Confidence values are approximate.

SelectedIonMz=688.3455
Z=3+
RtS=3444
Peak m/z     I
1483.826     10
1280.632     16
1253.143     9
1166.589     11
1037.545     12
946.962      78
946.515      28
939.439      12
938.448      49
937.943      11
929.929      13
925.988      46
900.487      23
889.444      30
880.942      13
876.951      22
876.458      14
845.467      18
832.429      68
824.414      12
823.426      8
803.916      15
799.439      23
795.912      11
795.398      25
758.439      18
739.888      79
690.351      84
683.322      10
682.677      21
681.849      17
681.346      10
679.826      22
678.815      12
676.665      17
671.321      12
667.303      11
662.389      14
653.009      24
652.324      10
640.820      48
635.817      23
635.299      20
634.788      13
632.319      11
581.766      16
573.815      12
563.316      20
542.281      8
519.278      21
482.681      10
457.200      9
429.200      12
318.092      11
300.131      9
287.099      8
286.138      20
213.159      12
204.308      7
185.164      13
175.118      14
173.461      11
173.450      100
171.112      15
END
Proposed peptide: GIDNGQVVNEHTHVTSISR (confidence 99%)
Elemental formula: C85H139N29O31
Calculated monoisotopic mass: 2062.0192 Da
Error: -2.2 ppm
Share of listed intensity explained: 56%
Bond coverage: 14 of 18
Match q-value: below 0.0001
From protein: Mannitol dehydrogenase domain protein (CLOSTASPAR_06706, C0DBP9)
Species: [Clostridium] asparagiforme
Precursor neutral mass: 2062.015 Da
Peak annotations: 171.112 b2 | 175.118 y1 | 286.138 b3 | 287.099 internal DNG | 300.131 internal NGQ | 457.200 b5 | 519.278 y9^2+ | 563.316 y5 | 640.820 y11^2+ | 662.389 y6 | 667.303 b7-NH3 | 681.346 y12-H2O^2+ | 681.849 y12-NH3^2+ | 682.677 p-NH3^3+ | 690.351 y12^2+ | 739.888 y13^2+ | 795.398 y14-NH3^2+ | 799.439 y7 | 803.916 y14^2+ | 823.426 y15-H2O^2+ | 832.429 y15^2+ | 880.942 y16-NH3^2+ | 889.444 y16^2+ | 900.487 y8 | 938.448 y17-NH3^2+ | 946.962 y17^2+ | 1037.545 y9 | 1166.589 y10 | 1280.632 y11

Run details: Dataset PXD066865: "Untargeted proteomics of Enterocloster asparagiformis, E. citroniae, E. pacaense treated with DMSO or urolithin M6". Sample details: material: cell lysate; treatment: vehicle (DMSO); time: 4 h. enzyme=trypsin. Measured on Orbitrap Fusion.